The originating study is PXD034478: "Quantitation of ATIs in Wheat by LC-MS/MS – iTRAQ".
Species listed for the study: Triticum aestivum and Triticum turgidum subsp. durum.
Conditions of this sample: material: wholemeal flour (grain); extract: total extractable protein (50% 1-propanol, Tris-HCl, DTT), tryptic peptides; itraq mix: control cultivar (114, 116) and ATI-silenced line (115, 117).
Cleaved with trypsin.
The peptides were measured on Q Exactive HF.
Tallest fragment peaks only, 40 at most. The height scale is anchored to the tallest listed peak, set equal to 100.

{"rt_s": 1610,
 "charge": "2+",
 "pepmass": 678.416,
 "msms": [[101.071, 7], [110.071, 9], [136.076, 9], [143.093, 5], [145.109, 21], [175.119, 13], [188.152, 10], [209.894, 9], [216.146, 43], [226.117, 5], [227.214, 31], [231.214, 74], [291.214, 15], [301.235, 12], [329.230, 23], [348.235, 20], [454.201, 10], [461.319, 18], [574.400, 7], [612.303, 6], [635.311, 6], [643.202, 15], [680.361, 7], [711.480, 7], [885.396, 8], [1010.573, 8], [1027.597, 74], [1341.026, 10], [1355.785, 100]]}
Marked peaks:
291.214  y1
348.235  y2
461.319  y3
574.400  y4
1027.597  y8
216.146  b1
329.230  b2
1010.573  y8-NH3
188.152  a1
301.235  a2
454.201  int PNNQ
101.071  imm(Q)
145.109  intact tag
Peptide: [iTRAQ4plex]-AIPNNQIIGK[iTRAQ4plex]
Confidence: confident
PTMs: an iTRAQ 4-plex tag on the N-terminus and an iTRAQ 4-plex tag on K10
Molecular formula: C55[13C]6H106N16[15N]2O16
Theoretical neutral mass: 1354.8176 Da
Matched intensity: 46%
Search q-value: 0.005
Source protein: HTH cro/C1-type domain-containing protein (TRITD_2Av1G229780, A0A9R1P138)
Protein positions: 120-129
Taxon: Triticum turgidum